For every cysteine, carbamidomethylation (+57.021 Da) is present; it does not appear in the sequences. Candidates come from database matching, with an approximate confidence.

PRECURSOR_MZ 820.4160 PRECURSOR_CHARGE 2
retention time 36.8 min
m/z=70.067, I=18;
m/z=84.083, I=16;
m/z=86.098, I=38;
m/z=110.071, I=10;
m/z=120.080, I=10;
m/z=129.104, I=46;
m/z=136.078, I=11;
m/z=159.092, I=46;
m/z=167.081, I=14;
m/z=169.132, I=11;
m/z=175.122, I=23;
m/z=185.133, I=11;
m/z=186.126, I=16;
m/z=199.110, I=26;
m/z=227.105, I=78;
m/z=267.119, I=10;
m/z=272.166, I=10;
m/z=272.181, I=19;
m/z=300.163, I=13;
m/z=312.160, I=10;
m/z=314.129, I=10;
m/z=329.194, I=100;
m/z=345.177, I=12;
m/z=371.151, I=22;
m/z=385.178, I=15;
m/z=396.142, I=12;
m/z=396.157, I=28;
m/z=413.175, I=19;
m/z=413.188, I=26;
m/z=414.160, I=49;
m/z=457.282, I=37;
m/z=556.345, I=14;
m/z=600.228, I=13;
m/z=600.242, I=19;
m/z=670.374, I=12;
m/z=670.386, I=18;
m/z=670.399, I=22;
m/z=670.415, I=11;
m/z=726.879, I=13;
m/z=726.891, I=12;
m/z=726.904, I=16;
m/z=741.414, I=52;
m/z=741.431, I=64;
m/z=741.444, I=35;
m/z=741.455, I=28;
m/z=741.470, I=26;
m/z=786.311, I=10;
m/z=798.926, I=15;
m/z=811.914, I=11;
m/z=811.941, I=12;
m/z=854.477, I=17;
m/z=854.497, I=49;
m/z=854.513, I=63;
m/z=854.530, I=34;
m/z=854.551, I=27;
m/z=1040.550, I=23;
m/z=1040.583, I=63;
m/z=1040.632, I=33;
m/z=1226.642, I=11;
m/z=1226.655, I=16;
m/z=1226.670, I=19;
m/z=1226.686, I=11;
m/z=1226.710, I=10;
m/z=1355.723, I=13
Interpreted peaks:
175.122	y1 +R
329.194	y3 +PG
457.282	y4 +K
670.399	y6 +NV
741.431	y7 +A
854.513	y8 +I
1040.583	y9 +W
1226.686	y10 +W
1355.723	y11 +E
726.891	y12(2+) +P
414.160	b4
600.242	b5 +W
786.311	b6 +W
396.157	b4-H2O
811.914	precursor-NH3(2+)
70.067	imm. P
86.098	imm. L/I
159.092	imm. W
Leading candidate: (+43.01)-GSPEWWIANVKPGR (confidence 80%); or something unlisted (confidence 20%)
Precursor neutral mass: 1638.817 Da

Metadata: The sample was prepared from Streptomyces globisporus. Protein digestion was performed with trypsin. Measured on TripleTOF 5600.